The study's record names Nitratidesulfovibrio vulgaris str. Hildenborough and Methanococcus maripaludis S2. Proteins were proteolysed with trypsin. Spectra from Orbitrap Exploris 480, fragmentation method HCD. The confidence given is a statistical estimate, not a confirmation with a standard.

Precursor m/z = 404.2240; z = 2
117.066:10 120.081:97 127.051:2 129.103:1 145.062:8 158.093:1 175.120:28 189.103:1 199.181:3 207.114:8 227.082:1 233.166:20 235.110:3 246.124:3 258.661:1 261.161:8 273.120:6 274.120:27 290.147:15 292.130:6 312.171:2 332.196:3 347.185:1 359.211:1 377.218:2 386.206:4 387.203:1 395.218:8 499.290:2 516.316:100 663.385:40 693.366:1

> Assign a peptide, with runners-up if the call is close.
GSFLIDR - fairly confident

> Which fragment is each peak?
117.066: a2
120.081: imm F
127.051: b2-H2O
145.062: b2
158.093: y1-NH3
175.120: y1
207.114: internal SF-CO
233.166: internal FL-CO
235.110: internal SF
258.661: y4++
261.161: internal FL
273.120: y2-NH3
274.120: b3-H2O
290.147: y2
292.130: b3
332.196: y5++
386.206: y3-NH3
387.203: b4-H2O
395.218: precursor-H2O++
499.290: y4-NH3
516.316: y4
663.385: y5

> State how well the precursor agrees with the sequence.
Theoretical m/z 404.2216; mass error +5.9 ppm.

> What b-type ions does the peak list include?
b2 and b3.

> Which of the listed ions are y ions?
y1, y2, y4 and y5.